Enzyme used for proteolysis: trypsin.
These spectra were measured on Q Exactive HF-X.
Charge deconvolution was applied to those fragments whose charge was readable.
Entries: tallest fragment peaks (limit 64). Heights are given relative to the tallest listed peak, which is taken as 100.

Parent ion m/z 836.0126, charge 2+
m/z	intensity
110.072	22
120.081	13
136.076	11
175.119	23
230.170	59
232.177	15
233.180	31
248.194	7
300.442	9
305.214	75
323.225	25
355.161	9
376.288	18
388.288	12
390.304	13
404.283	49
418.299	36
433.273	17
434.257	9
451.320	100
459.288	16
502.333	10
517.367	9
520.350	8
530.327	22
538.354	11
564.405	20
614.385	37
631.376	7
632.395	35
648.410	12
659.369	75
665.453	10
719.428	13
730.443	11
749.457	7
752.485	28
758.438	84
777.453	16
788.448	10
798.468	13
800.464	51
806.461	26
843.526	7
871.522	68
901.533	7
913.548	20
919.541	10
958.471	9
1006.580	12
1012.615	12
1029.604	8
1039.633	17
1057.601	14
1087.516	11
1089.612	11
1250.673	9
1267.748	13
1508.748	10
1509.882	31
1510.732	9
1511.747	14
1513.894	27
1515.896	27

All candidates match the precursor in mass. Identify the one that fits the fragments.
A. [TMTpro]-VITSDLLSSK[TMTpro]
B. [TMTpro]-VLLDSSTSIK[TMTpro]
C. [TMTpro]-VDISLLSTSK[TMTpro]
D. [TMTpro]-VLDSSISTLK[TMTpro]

Answer: D

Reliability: 0.99
Fragment annotation: 305.214 = intact tag, 376.288 = a_1, 404.283 = b_1, 451.320 = y_1, 517.367 = b_2, 564.405 = y_2, 614.385 = b_3-H2O, 632.395 = b_3, 665.453 = y_3, 719.428 = b_4, 752.485 = y_4, 788.448 = b_5-H2O, 806.461 = b_5, 901.533 = b_6-H2O, 919.541 = b_6, 1006.580 = b_7, 1039.633 = y_7, 1089.612 = b_8-H2O, 1267.748 = y_9